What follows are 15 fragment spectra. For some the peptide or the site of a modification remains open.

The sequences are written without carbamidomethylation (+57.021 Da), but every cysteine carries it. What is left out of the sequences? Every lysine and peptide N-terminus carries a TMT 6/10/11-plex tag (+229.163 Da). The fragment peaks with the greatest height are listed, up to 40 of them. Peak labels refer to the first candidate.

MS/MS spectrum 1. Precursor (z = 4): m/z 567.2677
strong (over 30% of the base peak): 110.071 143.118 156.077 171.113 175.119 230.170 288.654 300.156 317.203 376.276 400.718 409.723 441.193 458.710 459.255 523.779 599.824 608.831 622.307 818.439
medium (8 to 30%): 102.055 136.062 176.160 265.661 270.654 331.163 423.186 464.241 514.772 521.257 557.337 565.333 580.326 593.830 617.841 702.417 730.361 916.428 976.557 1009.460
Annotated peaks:
  175.119 y(1) +R
  565.333 y(4) +PHR
  916.428 y(7) +PSS(+79.97)
  458.710 y(7)²⁺
  317.203 b(1) +S
  464.241 b(2) +M(+15.99)
  521.257 b(3) +G
  622.307 b(4) +T
  1009.460 b(9)
  818.439 y(7)-H3PO4
  409.723 y(7)-H3PO4²⁺
  459.255 y(8)-H3PO4²⁺
  523.779 y(9)-H3PO4²⁺
  580.326 y(10)-H3PO4²⁺
  608.831 y(11)-H3PO4²⁺
  730.361 b(6)-CH4SO
  143.118 internal GL-CO
  171.113 internal GL
  300.156 internal GLE
  102.055 imm(E)
  110.071 imm(H)
  230.170 cleaved tag
Best match: SM(+15.99)GTGDSAGLEVPSS(+79.97)PHRR [75%]; or SM(+15.99)GTGDSAGLEVPS(+79.97)SPHRR [20%]

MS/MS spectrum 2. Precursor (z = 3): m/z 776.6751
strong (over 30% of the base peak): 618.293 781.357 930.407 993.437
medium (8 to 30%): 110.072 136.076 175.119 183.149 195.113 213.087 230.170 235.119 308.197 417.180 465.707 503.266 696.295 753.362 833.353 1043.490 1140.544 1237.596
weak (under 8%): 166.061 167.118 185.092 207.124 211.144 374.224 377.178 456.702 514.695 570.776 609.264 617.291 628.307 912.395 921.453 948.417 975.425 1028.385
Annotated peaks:
  175.119 y(1) +R
  377.178 y(3) +SD
  1028.385 y(8)
  514.695 y(8)²⁺
  374.224 b(2) +GS
  503.266 b(3) +E
  618.293 b(4) +D
  781.357 b(5) +Y
  993.437 b(7) +PD
  609.264 y(5)-H3PO4
  696.295 y(6)-H3PO4
  833.353 y(7)-H3PO4
  417.180 y(7)-H3PO4²⁺
  930.407 y(8)-H3PO4
  465.707 y(8)-H3PO4²⁺
  1043.490 y(9)-H3PO4
  1140.544 y(10)-H3PO4
  570.776 y(10)-H3PO4²⁺
  1237.596 y(11)-H3PO4
  975.425 b(7)-H2O
  753.362 a(5)
  167.118 internal PP-CO
  183.149 internal PL-CO
  185.092 internal PD-CO
  195.113 internal PP
  207.124 internal PH-CO
  211.144 internal PL
  213.087 internal PD
  235.119 internal PH
  308.197 internal PPL
  110.072 imm(H)
  136.076 imm(Y)
  230.170 cleaved tag
Best match: GSEDYPDPPLPHSYS(+79.97)SDR [80%]; or GSEDYPDPPLPHS(+79.97)YSSDR [10%]; or GSEDYPDPPLPHSYSS(+79.97)DR [5%]
Protein: Sorbin and SH3 domain-containing protein 2 (Sorbs2, O35413)
Protein positions: 1099-1116

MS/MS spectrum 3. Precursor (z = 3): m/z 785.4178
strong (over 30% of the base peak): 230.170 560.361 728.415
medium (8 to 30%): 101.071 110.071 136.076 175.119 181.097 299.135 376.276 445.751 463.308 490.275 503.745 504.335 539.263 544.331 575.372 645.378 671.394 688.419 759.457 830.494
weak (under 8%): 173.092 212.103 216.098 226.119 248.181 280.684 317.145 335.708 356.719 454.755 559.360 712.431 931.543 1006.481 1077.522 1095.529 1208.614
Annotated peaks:
  376.276 y(1) +K
  463.308 y(2) +S
  560.361 y(3) +P
  280.684 y(3)²⁺
  688.419 y(4) +Q
  759.457 y(5) +A
  830.494 y(6) +A
  931.543 y(7) +T
  544.331 b(3) +TNV
  645.378 b(4) +T
  1095.529 b(8)
  1208.614 b(9) +L
  671.394 y(4)-NH3
  335.708 y(4)-H2O²⁺
  728.415 b(5)-H3PO4
  1006.481 b(7)-H2O
  1077.522 b(8)-H2O
  173.092 internal TA
  216.098 internal SQ
  226.119 internal QP
  299.135 internal SQT-H2O
  317.145 internal SQT
  101.071 imm(Q)
  230.170 cleaved tag
Best match: TNVTT(+79.97)PTALSQTAAQPSK [98%]
Modified residues: phosphorylation on T5
Order not fixed by the main ion series: T1-V3, T5-A8, S10-Q11

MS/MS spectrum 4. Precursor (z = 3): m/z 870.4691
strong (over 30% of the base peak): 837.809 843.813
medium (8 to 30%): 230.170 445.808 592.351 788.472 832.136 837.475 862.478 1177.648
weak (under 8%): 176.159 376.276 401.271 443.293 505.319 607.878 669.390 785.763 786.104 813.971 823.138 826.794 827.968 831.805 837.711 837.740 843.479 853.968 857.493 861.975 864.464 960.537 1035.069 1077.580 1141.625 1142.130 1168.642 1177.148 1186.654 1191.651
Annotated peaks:
  376.276 y(1) +K
  505.319 y(2) +E
  592.351 y(3) +S
  788.472 y(5) +PV
  443.293 b(2) +GR
  669.390 b(4) +PE
  827.968 b(11)²⁺
  857.493 y(6)-H3PO4
  607.878 y(7)-H3PO4²⁺
  1035.069 y(15)-H3PO4²⁺
  862.478 b(12)-H3PO4²⁺
  960.537 b(14)-H3PO4²⁺
  837.809 parent-H3PO4³⁺
  864.464 parent-H2O³⁺
  230.170 cleaved tag
Best match: GRPEETAAQQKS(+79.97)PVSEK [99%]
Modified residues: phosphorylation on S12
Protein: Ladinin 1 (Lad1, G3V779)
Protein positions: 206-222
Order not fixed by the main ion series: G1-R2, P3-E4, E5-K11, P13-V14

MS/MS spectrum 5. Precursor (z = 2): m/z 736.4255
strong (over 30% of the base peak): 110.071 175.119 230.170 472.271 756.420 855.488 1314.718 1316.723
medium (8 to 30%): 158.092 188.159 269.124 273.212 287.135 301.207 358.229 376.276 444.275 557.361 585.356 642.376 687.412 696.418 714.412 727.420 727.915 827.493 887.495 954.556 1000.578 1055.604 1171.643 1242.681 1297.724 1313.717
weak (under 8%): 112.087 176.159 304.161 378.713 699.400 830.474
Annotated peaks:
  175.119 y(1) +R
  304.161 y(2) +E
  830.474 y(8)
  887.495 y(9) +G
  1000.578 y(10) +L
  1171.643 y(12) +GN
  301.207 b(1) +A
  358.229 b(2) +G
  472.271 b(3) +N
  585.356 b(4) +L
  642.376 b(5) +G
  699.400 b(6) +G
  756.420 b(7) +G
  855.488 b(8) +V
  954.556 b(9) +V
  1055.604 b(10) +T
  1297.724 b(12) +IE
  158.092 y(1)-NH3
  287.135 y(2)-NH3
  378.713 y(7)-NH3²⁺
  273.212 a(1)
  444.275 a(3)
  557.361 a(4)
  827.493 a(8)
  727.420 parent-H2O²⁺
  727.915 parent-NH3²⁺
  112.087 imm(R-NH3)
  230.170 cleaved tag
Best match: AGNLGGGVVTIER [99%]
Modified residues: only the fixed ones
Order not fixed by the main ion series: none

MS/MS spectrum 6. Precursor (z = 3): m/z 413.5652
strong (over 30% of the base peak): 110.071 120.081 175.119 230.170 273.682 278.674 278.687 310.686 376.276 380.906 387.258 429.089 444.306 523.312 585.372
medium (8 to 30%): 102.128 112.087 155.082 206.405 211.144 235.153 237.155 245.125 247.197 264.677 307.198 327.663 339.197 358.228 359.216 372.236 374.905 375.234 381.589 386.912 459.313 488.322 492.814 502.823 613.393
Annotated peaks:
  175.119 y(1) +R
  375.234 y(3) +IS
  488.322 y(4) +L
  585.372 y(5) +P
  237.155 b(2)²⁺ +SR
  327.663 b(3)²⁺ +T(+79.97)
  245.125 y(2)-NH3
  278.674 b(3)-H3PO4²⁺
  380.906 parent-H3PO4³⁺
  112.087 imm(R-NH3)
  230.170 cleaved tag
Best match: SRT(+79.97)PLISR [95%]
Modified residues: phosphorylation on T3
Order not fixed by the main ion series: S1-R2, I6-S7

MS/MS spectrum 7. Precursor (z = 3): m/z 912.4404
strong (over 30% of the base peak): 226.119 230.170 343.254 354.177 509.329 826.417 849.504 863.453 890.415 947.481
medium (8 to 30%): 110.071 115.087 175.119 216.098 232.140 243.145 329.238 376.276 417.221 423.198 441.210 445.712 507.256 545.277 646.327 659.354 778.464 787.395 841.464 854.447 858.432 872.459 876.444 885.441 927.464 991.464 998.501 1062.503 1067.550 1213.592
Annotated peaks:
  175.119 y(1) +R
  232.140 y(2) +G
  417.221 y(4) +GQ
  545.277 y(5) +Q
  646.327 y(6) +T
  890.415 y(8) +PM(+15.99)
  445.712 y(8)²⁺
  991.464 y(9) +T
  1062.503 y(10) +A
  343.254 b(1) +L
  876.444 b(6)
  947.481 b(7) +A
  826.417 y(8)-CH4SO
  927.464 y(9)-CH4SO
  998.501 y(10)-CH4SO
  1213.592 y(12)-CH4SO
  509.329 b(3)-H3PO4
  787.395 b(5)-H2O
  778.464 b(6)-H3PO4
  858.432 b(6)-H2O
  849.504 b(7)-H3PO4
  216.098 internal QS
  226.119 internal PQ
  354.177 internal PQQ
  441.210 internal PQQS
  230.170 cleaved tag
Best match: LPS(+79.97)PTAAPQQSASQATPM(+15.99)TQGQGR [99%]
Modified residues: phosphorylation on S3 and oxidation on M18
Protein: Synapsin-1 (Syn1, P09951)
Protein positions: 506-529
Order not fixed by the main ion series: P2-A6, P8-Q14, P17-M18, G21-Q22

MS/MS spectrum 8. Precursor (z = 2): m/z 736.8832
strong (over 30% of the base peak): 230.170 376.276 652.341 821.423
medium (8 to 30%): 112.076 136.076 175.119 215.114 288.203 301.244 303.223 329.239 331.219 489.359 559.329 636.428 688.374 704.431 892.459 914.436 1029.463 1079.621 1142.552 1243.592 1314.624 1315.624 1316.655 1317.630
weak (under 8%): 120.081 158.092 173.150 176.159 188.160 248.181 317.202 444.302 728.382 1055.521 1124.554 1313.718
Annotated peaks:
  175.119 y(1) +R
  652.341 y(6)
  914.436 y(8) +FD
  1029.463 y(9) +D
  331.219 b(1) +T
  444.302 b(2) +I
  559.329 b(3) +D
  821.423 b(5) +FD
  892.459 b(6) +A
  1055.521 b(7) +Y
  1142.552 b(8) +S
  158.092 y(1)-NH3
  215.114 y(2)-NH3
  1124.554 b(8)-H2O
  303.223 a(1)
  120.081 imm(F)
  136.076 imm(Y)
  230.170 cleaved tag
Best match: TIDFDAYSVGR [99%]
Modified residues: only the fixed ones
Protein: Dihydropyrimidinase-related protein 1 (Crmp1, A0A8I6A2Y7)
Protein positions: 47-57
Order not fixed by the main ion series: F4-D5, V9-G10

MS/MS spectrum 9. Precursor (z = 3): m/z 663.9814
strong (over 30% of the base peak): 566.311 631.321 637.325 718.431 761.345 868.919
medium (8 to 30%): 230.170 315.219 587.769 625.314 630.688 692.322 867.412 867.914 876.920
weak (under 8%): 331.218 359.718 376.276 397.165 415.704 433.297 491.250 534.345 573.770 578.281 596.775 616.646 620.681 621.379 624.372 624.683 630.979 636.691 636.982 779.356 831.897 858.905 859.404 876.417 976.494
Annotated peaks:
  376.276 y(1) +K
  433.297 y(2) +G
  534.345 y(3) +T
  621.379 y(4) +S
  718.431 y(5) +P
  359.718 y(5)²⁺
  566.311 y(8)²⁺ +PCR
  331.218 b(1) +T
  491.250 b(2) +C
  578.281 b(3) +S
  692.322 b(4) +N
  761.345 b(5)-H3PO4
  587.769 b(8)-H3PO4²⁺
  631.321 parent-H3PO4³⁺
  230.170 cleaved tag
Best match: TCSNS(+79.97)PCRPSTGK [99%]
Modified residues: phosphorylation on S5
Protein: PHD finger protein 3 (Phf3, D3ZKI5)
Protein positions: 1594-1606
Order not fixed by the main ion series: P6-R8

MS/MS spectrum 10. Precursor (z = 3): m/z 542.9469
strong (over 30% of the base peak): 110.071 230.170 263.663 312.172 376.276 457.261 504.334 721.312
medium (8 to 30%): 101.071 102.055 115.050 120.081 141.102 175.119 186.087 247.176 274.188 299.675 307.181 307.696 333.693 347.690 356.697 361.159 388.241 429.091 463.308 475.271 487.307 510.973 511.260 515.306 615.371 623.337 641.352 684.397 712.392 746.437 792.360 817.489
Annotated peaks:
  376.276 y(1) +K
  504.334 y(2) +Q
  746.437 y(5) +GGQ
  388.241 b(2) +SA
  487.307 y(2)-NH3
  615.371 y(3)-NH3
  457.261 b(3)-H3PO4
  641.352 b(5)-H3PO4
  721.312 b(5)-H2O
  186.087 internal AGG
  101.071 imm(Q)
  230.170 cleaved tag
Best match: SAS(+79.97)PSAAGGQQK [90%]; or SASPS(+79.97)AAGGQQK [10%]
Modified residues: phosphorylation on S3
Protein: Zinc finger protein 800 (Zfp800, A0A0G2JY61)
Protein positions: 460-471
Order not fixed by the main ion series: S1-A2, S3-A7, G8-Q10

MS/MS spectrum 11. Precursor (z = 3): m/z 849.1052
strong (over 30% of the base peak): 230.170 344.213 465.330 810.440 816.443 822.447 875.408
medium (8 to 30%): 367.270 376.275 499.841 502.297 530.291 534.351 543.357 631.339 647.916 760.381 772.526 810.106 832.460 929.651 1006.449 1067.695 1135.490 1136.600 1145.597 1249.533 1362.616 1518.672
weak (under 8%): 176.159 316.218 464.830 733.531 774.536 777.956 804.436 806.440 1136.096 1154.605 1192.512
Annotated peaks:
  376.275 y(1) +K
  733.531 y(2) +K
  367.270 y(2)²⁺
  929.651 y(4) +PV
  465.330 y(4)²⁺
  344.213 b(1) +N
  530.291 b(2) +W
  631.339 b(3) +T
  760.381 b(4) +E
  875.408 b(5) +D
  1006.449 b(6) +M
  1135.490 b(7) +E
  1192.512 b(8) +G
  1249.533 b(9) +G
  1362.616 b(10) +I
  499.841 y(5)-H3PO4²⁺
  543.357 y(6)-H3PO4²⁺
  1518.672 b(12)-H3PO4
  316.218 a(1)
  502.297 a(2)
  816.443 parent-H3PO4³⁺
  230.170 cleaved tag
Best match: NWTEDMEGGISS(+79.97)PVKK [98%]
Modified residues: phosphorylation on S12
Protein: Nuclear factor 1 (Nfic, A0A8I5Y8C6)
Protein positions: 384-399
Order not fixed by the main ion series: S11-S12, P13-V14

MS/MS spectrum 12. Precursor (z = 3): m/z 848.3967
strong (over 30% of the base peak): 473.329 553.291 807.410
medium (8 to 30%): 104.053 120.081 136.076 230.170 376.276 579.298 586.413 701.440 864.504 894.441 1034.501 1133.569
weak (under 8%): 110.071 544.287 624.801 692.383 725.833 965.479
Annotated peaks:
  376.276 y(1) +K
  473.329 y(2) +P
  586.413 y(3) +L
  701.440 y(4) +D
  864.504 y(5) +Y
  579.298 b(3) +FSD
  692.383 b(4) +L
  807.410 b(5) +D
  894.441 b(6) +S
  965.479 b(7) +A
  1034.501 b(8)-H3PO4
  1133.569 b(9)-H3PO4
  104.053 imm(M)
  120.081 imm(F)
  136.076 imm(Y)
  230.170 cleaved tag
Best match: FSDLDSAS(+79.97)VDSDMYDLPK [90%]; or FSDLDSASVDS(+79.97)DMYDLPK [10%]
Modified residues: phosphorylation on S8
Protein: Emerin (Emd, Q63190)
Protein positions: 62-79
Order not fixed by the main ion series: F1-D3, S8-M13

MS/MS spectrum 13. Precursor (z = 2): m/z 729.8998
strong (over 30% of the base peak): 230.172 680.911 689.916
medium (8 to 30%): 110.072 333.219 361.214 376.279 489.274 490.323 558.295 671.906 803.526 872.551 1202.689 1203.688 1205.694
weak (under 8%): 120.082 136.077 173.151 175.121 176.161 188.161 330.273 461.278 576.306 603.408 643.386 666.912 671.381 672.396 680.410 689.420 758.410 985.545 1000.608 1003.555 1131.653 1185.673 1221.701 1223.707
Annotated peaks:
  376.279 y(1) +K
  490.323 y(2) +N
  603.408 y(3) +L
  803.526 y(5) +LS
  361.214 b(1) +M
  489.274 b(2) +Q
  872.551 y(6)-H3PO4
  1000.608 y(7)-H3PO4
  558.295 b(3)-H3PO4
  671.381 b(4)-H3PO4
  758.410 b(5)-H3PO4
  985.545 b(7)-H3PO4
  333.219 a(1)
  461.278 a(2)
  680.911 parent-H3PO4²⁺
  230.172 cleaved tag
Best match: MQS(+79.97)LSLNK [80%]; or MQSLS(+79.97)LNK [10%]
Protein: 28 kDa heat- and acid-stable phosphoprotein (Pdap1, Q62785)
Protein positions: 174-181

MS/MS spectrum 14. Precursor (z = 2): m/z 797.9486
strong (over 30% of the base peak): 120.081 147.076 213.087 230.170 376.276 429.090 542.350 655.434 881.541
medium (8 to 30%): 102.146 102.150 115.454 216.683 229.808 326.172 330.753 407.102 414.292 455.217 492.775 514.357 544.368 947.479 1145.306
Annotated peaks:
  147.076 y(1) +Q
  414.292 b(2) +AL
  542.350 b(3) +Q
  655.434 b(4) +L
  514.357 a(3)
  326.172 internal PDL
  455.217 internal EPDL
  230.170 cleaved tag
Best match: ALQLPEPDLEIQ [90%]
Modified residues: only the fixed ones
Protein: Transmembrane protein 126A (Tmem126a, Q5HZA9)
Protein positions: 185-196
Order not fixed by the main ion series: A1-L2, P5-I11

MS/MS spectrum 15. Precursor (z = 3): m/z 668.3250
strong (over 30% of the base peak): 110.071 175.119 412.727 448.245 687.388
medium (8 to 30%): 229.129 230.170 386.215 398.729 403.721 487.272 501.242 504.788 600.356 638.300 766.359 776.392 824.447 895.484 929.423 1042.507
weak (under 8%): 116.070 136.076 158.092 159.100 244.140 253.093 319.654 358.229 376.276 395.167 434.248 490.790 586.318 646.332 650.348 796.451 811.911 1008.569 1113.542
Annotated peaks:
  175.119 y(1) +R
  600.356 b(4)
  687.388 b(5) +S
  824.447 b(6) +H
  412.727 b(6)²⁺
  895.484 b(7) +A
  448.245 b(7)²⁺
  158.092 y(1)-NH3
  403.721 b(6)-H2O²⁺
  796.451 a(6)
  110.071 imm(H)
  230.170 cleaved tag
Best match: EAAVSHAGS(+79.97)MHRERR [90%]
Modified residues: phosphorylation on S9
Protein: Nck-associated protein 1 (Nckap1, P55161)
Protein positions: 329-343
Order not fixed by the main ion series: E1-V4, G8-R14

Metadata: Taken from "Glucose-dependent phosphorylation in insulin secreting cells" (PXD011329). The origin of the sample is Rattus norvegicus. Digestion enzyme: trypsin. MS instrument: LTQ Orbitrap Elite.